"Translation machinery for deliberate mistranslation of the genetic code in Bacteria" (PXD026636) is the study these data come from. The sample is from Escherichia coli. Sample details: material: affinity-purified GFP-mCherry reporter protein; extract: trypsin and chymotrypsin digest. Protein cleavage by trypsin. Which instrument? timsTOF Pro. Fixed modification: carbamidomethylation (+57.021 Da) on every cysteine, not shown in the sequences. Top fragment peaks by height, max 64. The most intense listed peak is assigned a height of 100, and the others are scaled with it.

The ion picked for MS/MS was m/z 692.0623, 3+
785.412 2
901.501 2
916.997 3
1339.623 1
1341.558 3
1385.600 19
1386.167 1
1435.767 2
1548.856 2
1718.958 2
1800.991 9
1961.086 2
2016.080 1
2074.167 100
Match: LKDGLLAIAEKHPEIGDVR
Estimated confidence: low
Precursor neutral mass: 2073.165 Da
Peaks accounted for: 785.412: y(7); 916.997: y(17)^2; 1800.991: b(17); 1961.086: y(18); 2074.167: prec